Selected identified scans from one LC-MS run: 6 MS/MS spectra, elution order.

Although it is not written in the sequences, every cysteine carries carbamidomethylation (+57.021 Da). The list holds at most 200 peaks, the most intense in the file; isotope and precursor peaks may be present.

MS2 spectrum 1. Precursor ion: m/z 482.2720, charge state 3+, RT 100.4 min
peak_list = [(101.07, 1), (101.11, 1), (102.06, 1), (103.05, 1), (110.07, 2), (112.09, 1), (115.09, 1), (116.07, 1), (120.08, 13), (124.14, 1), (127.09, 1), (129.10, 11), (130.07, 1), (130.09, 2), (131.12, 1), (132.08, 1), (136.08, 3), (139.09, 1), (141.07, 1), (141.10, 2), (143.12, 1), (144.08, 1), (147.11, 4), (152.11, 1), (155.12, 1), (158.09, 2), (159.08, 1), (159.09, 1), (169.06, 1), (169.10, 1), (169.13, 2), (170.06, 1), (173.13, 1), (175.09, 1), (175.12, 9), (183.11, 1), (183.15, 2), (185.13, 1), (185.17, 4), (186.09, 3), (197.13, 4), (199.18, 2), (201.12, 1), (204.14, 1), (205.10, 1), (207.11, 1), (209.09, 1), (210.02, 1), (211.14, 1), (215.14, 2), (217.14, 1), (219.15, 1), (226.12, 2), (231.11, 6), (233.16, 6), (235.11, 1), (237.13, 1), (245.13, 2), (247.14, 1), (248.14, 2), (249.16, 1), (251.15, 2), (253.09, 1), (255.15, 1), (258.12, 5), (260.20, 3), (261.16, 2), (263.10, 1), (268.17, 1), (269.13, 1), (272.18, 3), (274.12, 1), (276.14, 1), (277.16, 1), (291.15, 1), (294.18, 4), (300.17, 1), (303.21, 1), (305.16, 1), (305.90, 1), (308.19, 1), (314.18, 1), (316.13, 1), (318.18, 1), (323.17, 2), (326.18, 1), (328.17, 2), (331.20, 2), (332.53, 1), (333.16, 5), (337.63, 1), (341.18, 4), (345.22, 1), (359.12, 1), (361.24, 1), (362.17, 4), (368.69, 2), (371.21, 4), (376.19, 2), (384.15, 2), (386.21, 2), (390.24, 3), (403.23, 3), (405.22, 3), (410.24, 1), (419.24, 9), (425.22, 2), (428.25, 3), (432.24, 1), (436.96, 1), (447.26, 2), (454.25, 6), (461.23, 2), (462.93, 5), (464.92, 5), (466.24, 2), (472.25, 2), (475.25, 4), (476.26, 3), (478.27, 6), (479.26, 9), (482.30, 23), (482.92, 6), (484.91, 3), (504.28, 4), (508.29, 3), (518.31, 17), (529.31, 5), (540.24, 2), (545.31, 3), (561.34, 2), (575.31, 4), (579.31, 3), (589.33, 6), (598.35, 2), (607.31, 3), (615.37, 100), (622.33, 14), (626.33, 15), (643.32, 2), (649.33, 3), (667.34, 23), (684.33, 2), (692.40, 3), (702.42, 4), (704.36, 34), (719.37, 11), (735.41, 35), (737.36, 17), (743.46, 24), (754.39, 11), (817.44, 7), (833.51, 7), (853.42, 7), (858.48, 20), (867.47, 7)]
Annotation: y1 175.12, y3 419.24, y4 518.31, y5 615.37, y5 2+ 308.19, y6 743.46, y7 858.48, y8 2+ 478.27, b2 276.14, b10 2+ 579.31, y1-NH3 158.09, y4-NH3 2+ 251.15, b2-H2O 258.12, b3-H2O 371.21, b4-H2O 472.25, b6-H2O 684.33, a1 101.07, a2 248.14, PVM internal 328.17, PDK internal 341.18, immonium K 101.11, immonium R-NH3 112.09, immonium F 120.08
Match: QFLTPDKPVMLR
Match probability: 99%
Close rivals: none found
Calculated monoisotopic mass: 1443.7908 Da
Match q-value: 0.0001
Source protein: Cytochrome p450 superfamily protein (BN1205_100900, A0A125YN28)
Stretches of unproven order: Q1-F2, L3-T4

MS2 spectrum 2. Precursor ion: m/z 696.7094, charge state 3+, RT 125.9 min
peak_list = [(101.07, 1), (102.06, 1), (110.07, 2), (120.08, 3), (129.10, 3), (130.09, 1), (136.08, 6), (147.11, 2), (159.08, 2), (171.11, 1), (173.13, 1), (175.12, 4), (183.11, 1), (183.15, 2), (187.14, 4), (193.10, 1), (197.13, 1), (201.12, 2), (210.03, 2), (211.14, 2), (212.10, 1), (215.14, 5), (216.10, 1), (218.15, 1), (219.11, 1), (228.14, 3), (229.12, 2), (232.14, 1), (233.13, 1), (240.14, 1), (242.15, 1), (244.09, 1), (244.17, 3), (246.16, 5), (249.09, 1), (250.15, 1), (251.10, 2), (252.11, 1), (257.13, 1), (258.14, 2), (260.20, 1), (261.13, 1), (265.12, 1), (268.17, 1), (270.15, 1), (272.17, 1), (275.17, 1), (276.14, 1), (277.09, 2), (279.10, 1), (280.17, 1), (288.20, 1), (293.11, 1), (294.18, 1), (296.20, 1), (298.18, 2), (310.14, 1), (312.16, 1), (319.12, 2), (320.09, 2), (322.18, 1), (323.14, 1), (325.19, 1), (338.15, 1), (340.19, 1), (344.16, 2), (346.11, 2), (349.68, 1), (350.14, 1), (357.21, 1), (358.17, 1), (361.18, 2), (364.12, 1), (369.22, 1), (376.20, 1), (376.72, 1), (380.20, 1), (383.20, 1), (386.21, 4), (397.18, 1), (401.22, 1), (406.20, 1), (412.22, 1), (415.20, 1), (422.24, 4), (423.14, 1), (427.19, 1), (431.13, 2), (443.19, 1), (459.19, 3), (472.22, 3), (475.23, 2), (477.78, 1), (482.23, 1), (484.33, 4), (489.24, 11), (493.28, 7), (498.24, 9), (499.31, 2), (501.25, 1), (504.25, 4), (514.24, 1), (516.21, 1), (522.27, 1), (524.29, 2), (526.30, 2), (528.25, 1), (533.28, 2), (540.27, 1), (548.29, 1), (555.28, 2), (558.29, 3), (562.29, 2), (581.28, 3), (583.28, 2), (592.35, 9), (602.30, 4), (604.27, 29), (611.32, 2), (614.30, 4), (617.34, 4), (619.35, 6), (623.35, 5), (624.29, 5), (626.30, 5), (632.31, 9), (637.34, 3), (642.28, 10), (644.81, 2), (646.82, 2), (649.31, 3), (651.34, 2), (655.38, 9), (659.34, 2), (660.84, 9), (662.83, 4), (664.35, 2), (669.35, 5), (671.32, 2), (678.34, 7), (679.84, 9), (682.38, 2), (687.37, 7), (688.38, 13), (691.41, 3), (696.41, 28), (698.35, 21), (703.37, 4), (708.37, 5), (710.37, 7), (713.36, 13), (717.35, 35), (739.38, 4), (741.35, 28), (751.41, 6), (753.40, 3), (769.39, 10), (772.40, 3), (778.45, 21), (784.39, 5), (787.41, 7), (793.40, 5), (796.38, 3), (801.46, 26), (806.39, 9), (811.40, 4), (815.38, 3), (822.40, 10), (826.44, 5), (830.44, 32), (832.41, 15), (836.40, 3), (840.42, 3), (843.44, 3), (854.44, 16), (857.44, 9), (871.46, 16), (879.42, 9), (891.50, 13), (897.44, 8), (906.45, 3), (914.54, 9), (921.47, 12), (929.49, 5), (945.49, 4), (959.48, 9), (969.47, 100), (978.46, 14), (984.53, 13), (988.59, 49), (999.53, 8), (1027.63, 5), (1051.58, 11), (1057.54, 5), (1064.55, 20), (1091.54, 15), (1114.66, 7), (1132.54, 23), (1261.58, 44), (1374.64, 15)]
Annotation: y1 147.11, y2 275.17, y3 422.24, y4 493.28, y5 592.35, y6 691.41, y7 778.45, y9 988.59, b2 215.14, b5 558.29, b8 787.41, y1-H2O 129.10, y1-NH3 130.09, y2-NH3 258.14, b2-H2O 197.13, b4-H2O 412.22, b6-H2O 611.32, b7-H2O 698.35, b8-H2O 769.39, b9-H2O 840.42, a2 187.14, immonium Q 101.07, immonium F 120.08
Match: TLSQQASAANQPLSVVAFQK
Match probability: 90%
Close rivals: none found
Calculated monoisotopic mass: 2087.1011 Da
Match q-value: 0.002
Source protein: Importin-beta N-terminal domain-containing protein (BN1205_063990, V4ZJA7)
Stretches of unproven order: T1-L2, S3-Q5, A6-A8, A9-Q11, P12-L13

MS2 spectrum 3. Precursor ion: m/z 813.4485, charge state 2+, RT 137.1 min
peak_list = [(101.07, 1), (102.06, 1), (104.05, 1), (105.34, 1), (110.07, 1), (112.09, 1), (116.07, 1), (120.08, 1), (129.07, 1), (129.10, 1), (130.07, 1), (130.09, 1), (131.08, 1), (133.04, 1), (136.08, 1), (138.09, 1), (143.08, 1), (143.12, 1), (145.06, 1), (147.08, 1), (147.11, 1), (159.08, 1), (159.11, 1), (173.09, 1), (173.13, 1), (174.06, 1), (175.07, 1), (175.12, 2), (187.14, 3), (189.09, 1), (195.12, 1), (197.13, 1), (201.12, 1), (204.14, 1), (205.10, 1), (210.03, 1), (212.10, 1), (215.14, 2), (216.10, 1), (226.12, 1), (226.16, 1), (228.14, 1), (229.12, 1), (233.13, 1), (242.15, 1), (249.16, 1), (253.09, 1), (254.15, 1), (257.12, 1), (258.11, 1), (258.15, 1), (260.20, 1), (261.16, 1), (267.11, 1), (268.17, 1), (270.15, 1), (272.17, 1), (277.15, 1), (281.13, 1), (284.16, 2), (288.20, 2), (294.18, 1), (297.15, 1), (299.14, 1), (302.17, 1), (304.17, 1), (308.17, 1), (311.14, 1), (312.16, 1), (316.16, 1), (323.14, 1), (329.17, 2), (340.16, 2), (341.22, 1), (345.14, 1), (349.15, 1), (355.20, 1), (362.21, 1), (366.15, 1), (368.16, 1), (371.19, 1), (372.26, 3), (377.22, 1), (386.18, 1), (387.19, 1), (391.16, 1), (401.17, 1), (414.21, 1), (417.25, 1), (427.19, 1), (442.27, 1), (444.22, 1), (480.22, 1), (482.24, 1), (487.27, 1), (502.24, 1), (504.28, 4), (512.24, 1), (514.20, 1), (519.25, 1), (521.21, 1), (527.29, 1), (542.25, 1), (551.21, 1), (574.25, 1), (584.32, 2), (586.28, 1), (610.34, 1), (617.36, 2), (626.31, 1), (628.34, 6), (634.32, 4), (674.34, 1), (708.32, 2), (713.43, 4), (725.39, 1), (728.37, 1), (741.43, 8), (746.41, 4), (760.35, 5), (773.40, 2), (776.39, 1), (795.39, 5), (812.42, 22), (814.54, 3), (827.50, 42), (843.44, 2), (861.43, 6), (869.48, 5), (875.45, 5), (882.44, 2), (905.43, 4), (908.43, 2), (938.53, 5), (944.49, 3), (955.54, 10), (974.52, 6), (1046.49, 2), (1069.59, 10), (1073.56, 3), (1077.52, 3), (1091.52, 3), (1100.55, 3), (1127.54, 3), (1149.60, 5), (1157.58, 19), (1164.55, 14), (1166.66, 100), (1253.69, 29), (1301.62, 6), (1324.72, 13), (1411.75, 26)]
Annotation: y1 175.12, y2 288.20, y3 417.25, y4 504.28, y5 617.36, y7 827.50, y9 1069.59, y10 1166.66, y11 1253.69, y12 1324.72, y13 1411.75, b2 215.14, b3 302.17, y6-NH3 713.43, y8-NH3 938.53, b2-H2O 197.13, b3-H2O 284.16, b4-H2O 355.20, a2 187.14, LS-CO internal 173.13, LS internal 201.12, PN internal 212.10, QP internal 226.12, SPN-H2O internal 281.13, SPN internal 299.14, PNQ internal 340.16, immonium Q 101.07, immonium E 102.06, immonium R-NH3 112.09
Match: TLSASPNQPLLSELR
Match probability: 99%
Close rivals: none found
Calculated monoisotopic mass: 1624.8784 Da
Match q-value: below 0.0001
Stretches of unproven order: T1-L2, N7-Q8, P9-L10
Further peaks fit a co-eluting peptide: RQEITIQSSGGLSDSQIEQMVK, charge 3, m/z 812.08; its peaks: y1 147.11, y3 377.22, b3 414.21, b4 527.29, b5 628.34, y5 634.32, b6 741.43, b7 869.48, y9 1077.52, y10 1164.55

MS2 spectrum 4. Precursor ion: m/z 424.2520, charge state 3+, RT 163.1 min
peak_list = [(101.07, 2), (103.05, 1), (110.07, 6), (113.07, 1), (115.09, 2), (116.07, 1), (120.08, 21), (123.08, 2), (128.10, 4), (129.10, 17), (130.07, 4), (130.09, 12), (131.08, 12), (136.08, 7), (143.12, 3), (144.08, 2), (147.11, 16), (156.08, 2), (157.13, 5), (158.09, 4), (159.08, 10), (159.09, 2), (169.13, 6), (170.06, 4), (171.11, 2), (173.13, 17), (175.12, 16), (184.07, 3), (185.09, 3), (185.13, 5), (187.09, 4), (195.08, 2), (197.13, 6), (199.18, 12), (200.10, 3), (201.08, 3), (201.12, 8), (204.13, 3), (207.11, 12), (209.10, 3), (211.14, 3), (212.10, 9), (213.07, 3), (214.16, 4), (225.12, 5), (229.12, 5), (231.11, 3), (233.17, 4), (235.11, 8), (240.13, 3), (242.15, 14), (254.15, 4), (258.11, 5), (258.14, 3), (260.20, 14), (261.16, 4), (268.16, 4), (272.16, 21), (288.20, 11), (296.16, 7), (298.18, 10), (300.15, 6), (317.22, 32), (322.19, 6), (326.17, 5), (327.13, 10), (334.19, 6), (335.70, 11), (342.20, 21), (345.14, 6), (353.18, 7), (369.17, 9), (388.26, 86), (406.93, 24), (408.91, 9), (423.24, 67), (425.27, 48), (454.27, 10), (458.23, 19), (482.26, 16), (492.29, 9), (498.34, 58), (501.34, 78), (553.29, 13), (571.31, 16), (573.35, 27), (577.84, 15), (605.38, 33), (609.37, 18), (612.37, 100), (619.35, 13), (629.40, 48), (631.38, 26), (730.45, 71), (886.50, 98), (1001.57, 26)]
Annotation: y1 147.11, y2 260.20, y3 317.22, y4 388.26, y5 501.34, y6 629.40, y9 886.50, b2 159.08, b3 272.16, b6 571.31, y1-H2O 129.10, y1-NH3 130.09, y6-NH3 612.37, b3-H2O 254.15, b5-H2O 482.26, b6-H2O 553.29, a2 131.08, GL-CO internal 143.12, AL-CO internal 157.13, GL internal 171.11, AL internal 185.13, AQ internal 200.10, LD-CO internal 201.12, QI-CO internal 214.16, LD internal 229.12, QI internal 242.15, DAA internal 258.11, LDA internal 300.15, LLD internal 342.20, immonium Q 101.07
Match: SALLDAAQIAGLK
Match probability: 99%
Close rivals: none found
Calculated monoisotopic mass: 1269.7293 Da
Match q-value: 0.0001
Source protein: DnaK family protein (BN1205_070540, B9QLT2)
Stretches of unproven order: S1-A2, D5-A6

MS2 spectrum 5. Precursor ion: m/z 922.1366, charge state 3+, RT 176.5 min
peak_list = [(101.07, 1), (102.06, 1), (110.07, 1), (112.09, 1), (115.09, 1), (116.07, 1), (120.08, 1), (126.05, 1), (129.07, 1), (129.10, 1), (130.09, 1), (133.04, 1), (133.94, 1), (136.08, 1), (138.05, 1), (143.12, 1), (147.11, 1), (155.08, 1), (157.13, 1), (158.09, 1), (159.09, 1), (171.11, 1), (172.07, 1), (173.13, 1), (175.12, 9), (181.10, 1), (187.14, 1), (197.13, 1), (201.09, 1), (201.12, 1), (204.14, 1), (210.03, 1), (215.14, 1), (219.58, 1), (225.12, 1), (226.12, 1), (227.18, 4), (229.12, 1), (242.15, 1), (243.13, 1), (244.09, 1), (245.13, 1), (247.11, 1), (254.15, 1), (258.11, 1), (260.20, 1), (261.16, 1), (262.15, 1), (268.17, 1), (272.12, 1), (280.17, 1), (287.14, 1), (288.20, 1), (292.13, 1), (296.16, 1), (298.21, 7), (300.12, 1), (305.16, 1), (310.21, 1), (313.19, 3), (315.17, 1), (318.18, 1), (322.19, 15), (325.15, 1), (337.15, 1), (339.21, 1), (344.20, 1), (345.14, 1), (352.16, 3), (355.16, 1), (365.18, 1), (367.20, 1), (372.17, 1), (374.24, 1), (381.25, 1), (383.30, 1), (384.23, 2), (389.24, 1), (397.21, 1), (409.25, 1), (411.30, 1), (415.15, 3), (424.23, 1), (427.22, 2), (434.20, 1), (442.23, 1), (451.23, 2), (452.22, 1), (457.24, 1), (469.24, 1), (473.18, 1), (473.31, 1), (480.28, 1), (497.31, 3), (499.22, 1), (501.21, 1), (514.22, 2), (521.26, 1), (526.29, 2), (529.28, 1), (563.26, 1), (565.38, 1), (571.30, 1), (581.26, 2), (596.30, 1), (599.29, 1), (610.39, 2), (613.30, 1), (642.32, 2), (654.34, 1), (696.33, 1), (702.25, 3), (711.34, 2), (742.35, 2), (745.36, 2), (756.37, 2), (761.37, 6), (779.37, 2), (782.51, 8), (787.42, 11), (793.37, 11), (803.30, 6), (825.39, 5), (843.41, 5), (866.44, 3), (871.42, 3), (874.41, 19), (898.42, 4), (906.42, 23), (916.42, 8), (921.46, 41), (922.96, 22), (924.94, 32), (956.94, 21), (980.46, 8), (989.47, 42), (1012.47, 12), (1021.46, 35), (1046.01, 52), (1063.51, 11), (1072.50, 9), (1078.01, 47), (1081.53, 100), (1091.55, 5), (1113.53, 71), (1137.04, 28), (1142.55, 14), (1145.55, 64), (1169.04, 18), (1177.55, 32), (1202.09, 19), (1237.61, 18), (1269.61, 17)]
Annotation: y1 175.12, y2 262.15, y13 2+ 793.37, y15 2+ 906.42, y16 2+ 956.94, y17 2+ 1021.46, y18 2+ 1078.01, y19 2+ 1113.53, y20 2+ 1177.55, y22 2+ 1269.61, b2 227.18, b3 298.21, b4 411.30, b6 610.39, y1-NH3 158.09, y2-NH3 245.13, y13-CH4SO 2+ 761.37, y15-CH4SO 2+ 874.41, y16-CH4SO 2+ 924.94, y17-CH4SO 2+ 989.47, y17-H2O 2+ 1012.47, y18-CH4SO 2+ 1046.01, y19-CH4SO 2+ 1081.53, y20-CH4SO 2+ 1145.55, y20-NH3 2+ 1169.04, y22-CH4SO 2+ 1237.61, a4 383.30, ALQ internal 313.19, ALQA internal 384.23, QAIE internal 442.23, immonium Q 101.07, immonium E 102.06, immonium R-NH3 112.09, immonium Y 136.08
Match: LLALQAIETPEYREM[+15.9949]EEQLSAASR
Match probability: 90%
Close rivals: none found
Calculated monoisotopic mass: 2763.3749 Da
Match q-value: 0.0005
Stretches of unproven order: P10-E11, Y12-A22

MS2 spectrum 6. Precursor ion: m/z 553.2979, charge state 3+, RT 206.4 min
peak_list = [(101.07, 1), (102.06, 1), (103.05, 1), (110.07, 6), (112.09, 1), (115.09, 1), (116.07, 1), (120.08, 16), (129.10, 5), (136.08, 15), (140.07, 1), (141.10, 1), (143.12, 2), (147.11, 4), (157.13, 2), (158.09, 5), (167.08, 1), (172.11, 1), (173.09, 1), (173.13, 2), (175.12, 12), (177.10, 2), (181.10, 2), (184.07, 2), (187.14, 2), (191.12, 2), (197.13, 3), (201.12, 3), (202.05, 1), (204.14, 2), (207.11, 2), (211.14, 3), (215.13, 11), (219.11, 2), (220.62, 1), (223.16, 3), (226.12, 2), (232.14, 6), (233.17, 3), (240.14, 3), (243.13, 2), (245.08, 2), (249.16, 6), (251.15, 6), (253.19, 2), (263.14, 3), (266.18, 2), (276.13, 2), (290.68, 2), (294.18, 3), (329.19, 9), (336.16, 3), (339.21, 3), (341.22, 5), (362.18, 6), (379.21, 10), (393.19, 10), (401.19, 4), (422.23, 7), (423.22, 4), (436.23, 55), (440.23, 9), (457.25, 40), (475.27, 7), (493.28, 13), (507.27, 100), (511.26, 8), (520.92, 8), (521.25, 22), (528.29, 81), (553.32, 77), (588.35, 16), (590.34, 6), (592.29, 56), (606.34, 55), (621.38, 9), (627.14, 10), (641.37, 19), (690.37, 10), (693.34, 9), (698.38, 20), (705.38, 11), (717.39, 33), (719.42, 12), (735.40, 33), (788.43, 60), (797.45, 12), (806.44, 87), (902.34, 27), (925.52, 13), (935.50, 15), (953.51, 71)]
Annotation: y1 175.12, y3 393.19, y4 521.25, y5 592.29, y6 705.38, b2 243.13, b4 493.28, b6 735.40, b7 806.44, b8 953.51, y1-NH3 158.09, y3-CH4SO 329.19, y4-CH4SO 457.25, y5-CH4SO 528.29, y6-CH4SO 641.37, b4-H2O 475.27, b5-H2O 588.35, b6-H2O 717.39, b7-H2O 788.43, b8-H2O 935.50, a1 102.06, AF-CO internal 191.12, AF internal 219.11, IH-CO internal 223.16, IH internal 251.15, immonium Q 101.07, immonium H 110.07, immonium R-NH3 112.09, immonium F 120.08
Match: EIIHLEAFLAQAM[+15.9949]R
Match probability: 99%
Close rivals: none found
Calculated monoisotopic mass: 1656.8658 Da
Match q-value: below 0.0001
Source protein: Putative replication factor C subunit 5 (BN1205_021310, B9PG25)
Stretches of unproven order: E1-I2, I3-H4, L5-E6, A12-M13

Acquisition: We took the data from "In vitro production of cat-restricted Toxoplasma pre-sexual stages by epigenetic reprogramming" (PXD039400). Species in the dataset: Homo sapiens and Toxoplasma gondii RH. Sample details: strain: RH AP2XII-1 mAID / AP2XI-2 mAID; material: infected human foreskin fibroblast cells; genotype: AP2XII-1 and AP2XI-2 conditional double knockdown (auxin-inducible degron); treatment: indole-3-acetic acid (AP2 depletion); time: 48 h; medium: DMEM with 10% fetal bovine serum. Cleavage enzyme: trypsin. Instrument | Q Exactive HF.